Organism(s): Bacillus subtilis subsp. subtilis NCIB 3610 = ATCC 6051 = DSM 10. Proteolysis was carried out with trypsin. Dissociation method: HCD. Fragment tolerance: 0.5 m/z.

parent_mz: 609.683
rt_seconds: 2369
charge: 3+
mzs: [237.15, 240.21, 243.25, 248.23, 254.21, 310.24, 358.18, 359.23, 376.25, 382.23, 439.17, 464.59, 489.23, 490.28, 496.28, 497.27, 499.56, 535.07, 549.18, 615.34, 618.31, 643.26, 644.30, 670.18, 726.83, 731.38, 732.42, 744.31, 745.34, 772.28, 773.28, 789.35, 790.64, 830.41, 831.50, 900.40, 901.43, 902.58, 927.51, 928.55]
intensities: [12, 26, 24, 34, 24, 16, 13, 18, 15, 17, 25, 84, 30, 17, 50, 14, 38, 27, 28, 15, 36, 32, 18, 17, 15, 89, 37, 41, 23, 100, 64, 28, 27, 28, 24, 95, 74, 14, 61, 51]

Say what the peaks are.
248.23 (y2 +TK) | 376.25 (y3 +Q) | 489.23 (y4 +L) | 618.31 (y5 +E) | 731.38 (y6 +I) | 830.41 (y7 +V) | 927.51 (y8 +P) | 464.59 (y8++) | 254.21 (b2 +PR) | 496.28 (b4 +LE) | 643.26 (b5 +F) | 772.28 (b6 +E) | 900.40 (b7 +K) | 499.56 (b8++ +P) | 549.18 (b9++ +V) | 670.18 (b11++ +IE) | 726.83 (b12++ +L) | 790.64 (b13++ +Q) | 358.18 (y3-H2O) | 359.23 (y3-NH3) | 237.15 (b2-NH3) | 615.34 (a5) | 497.27 (b4 isotope) | 732.42 (y6 isotope) | 773.28 (b6 isotope)

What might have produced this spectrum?
PRLEFEKPVIELQTK (confidence 99%)

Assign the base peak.
Ion b6 is the peak at m/z 772.28: the first 6 residues (PRLEFE), charge 1+.

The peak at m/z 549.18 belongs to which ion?
The peak at m/z 549.18 belongs to b9++, i.e. the first 9 residues (PRLEFEKPV), charge 2+.

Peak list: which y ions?
y2, y3, y4, y5, y6, y7 and y8.

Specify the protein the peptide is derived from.
Acetyl-coenzyme A carboxylase carboxyl transferase subunit alpha (accA, O34847), residues 3 to 17.